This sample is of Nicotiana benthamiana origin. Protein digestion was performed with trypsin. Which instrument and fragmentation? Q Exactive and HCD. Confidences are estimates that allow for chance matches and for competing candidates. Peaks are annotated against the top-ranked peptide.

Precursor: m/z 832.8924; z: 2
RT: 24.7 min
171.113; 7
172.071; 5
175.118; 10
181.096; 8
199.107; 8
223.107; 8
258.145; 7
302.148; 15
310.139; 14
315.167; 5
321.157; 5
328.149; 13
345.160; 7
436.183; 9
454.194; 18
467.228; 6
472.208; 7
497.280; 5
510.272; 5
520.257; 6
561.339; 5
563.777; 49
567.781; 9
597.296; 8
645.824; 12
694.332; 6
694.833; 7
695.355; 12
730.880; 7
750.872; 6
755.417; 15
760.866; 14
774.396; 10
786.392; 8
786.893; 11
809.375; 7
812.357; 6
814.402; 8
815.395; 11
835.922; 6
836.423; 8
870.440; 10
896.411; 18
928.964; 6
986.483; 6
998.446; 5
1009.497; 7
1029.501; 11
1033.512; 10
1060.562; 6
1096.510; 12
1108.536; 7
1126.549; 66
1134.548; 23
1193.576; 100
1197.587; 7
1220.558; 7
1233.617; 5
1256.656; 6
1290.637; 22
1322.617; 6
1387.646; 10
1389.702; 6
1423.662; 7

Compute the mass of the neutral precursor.
1663.770 Da, calculated as (m/z − 1.00728) × 2.

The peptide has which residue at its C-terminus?
Arginine (R).

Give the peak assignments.
| m/z | ion |
|---|---|
| 175.118 | y1 |
| 809.375 | y6 |
| 896.411 | y7 |
| 1009.497 | y8 |
| 1096.510 | y9 |
| 1193.576 | y10 |
| 597.296 | y10 2+ |
| 1322.617 | y11 |
| 1423.662 | y12 |
| 760.866 | y13 2+ |
| 472.208 | b5 |
| 454.194 | b5-H2O |
| 310.139 | internal PTE-H2O |
| 328.149 | internal PTE |

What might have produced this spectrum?
GSPTEPSLSYDDQIR
Match confidence: secure
Next best: none

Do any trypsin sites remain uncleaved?
Count: 0.

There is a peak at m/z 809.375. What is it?
m/z 809.375 is identified as y6, representing the last 6 residues (YDDQIR), charge 1+.